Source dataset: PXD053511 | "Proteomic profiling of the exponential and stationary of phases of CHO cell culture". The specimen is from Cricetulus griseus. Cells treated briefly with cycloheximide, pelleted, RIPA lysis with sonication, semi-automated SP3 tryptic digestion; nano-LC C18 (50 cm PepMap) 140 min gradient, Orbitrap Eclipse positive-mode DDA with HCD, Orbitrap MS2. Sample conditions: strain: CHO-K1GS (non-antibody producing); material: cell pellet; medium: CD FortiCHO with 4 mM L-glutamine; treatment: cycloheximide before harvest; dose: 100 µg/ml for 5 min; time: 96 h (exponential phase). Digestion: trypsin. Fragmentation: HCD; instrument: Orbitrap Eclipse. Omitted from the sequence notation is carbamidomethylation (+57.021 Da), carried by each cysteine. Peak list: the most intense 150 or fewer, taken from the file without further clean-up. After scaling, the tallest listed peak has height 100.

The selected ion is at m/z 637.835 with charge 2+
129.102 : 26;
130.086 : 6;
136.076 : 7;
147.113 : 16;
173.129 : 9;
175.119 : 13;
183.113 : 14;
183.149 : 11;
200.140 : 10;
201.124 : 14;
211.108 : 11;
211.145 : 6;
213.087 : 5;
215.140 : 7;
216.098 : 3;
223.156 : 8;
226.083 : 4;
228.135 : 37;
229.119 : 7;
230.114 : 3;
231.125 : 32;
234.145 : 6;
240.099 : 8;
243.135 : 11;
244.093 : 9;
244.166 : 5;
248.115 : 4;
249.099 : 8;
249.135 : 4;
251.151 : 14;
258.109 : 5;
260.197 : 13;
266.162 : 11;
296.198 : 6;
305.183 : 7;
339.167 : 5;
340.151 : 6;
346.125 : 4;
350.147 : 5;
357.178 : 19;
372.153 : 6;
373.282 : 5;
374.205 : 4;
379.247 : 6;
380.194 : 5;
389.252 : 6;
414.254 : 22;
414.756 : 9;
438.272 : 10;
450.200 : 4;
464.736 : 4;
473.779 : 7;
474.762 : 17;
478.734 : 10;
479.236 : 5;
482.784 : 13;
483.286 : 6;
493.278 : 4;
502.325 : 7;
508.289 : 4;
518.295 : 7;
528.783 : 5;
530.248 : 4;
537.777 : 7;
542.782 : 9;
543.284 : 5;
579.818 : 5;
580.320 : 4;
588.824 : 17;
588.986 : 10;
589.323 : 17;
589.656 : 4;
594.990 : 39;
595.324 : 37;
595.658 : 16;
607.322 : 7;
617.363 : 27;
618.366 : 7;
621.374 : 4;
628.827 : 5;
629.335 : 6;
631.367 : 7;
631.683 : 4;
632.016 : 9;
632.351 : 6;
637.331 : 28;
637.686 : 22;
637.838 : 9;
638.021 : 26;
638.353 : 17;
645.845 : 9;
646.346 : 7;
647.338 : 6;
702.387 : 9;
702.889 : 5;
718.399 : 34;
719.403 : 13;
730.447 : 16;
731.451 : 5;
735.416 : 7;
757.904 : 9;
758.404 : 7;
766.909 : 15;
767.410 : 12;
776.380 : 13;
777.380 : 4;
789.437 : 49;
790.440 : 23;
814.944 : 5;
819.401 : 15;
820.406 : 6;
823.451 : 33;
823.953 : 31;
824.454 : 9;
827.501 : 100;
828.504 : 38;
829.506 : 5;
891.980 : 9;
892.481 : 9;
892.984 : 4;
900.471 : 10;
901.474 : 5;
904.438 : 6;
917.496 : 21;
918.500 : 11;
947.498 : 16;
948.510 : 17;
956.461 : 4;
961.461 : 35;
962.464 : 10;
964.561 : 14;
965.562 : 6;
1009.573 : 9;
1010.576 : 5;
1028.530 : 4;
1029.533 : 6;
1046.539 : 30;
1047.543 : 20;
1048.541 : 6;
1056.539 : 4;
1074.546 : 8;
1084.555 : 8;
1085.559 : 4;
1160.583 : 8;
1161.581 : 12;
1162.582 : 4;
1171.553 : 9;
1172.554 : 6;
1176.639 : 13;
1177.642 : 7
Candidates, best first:
#1 LSLGQEDNIASK, probability 0.90
Mods: none | Calculated mass: 1273.6514 Da | Cleavages seen: 9 of 11 | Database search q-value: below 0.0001
Ion assignments: 961.461 (y(9)), 129.102 (y(1)-H2O), 147.113 (y(1)), 201.124 (b(2)), 183.113 (b(2)-H2O), 776.380 (y(7)), 1161.581 (y(11)), 962.464 (y(9) 13C), 173.129 (a(2)), 637.838 (p(2+)), 1074.546 (y(10)), 537.777 (y(10)(2+)), 305.183 (y(3)), 130.086 (y(1)-NH3), 647.338 (y(6)), 296.198 (b(3)-H2O), 234.145 (y(2)), 904.438 (y(8)), 628.827 (p-H2O(2+)), 1162.582 (y(11) 13C), 1056.539 (y(10)-H2O), 777.380 (y(7) 13C)
Apparently also in the isolation window: KHLEINPDHPIVETLR, charge 3, m/z 637.69; its peaks: 175.119 (y(1)), 266.162 (b(2)), 379.247 (b(3)), 389.252 (y(3)), 508.289 (b(4)), 518.295 (y(4)), 617.363 (y(5)), 621.374 (b(5)), 730.447 (y(6)), 735.416 (b(6)), 827.501 (y(7)), 947.498 (b(8)), 964.561 (y(8)), 1084.555 (b(9)), 1176.639 (y(10))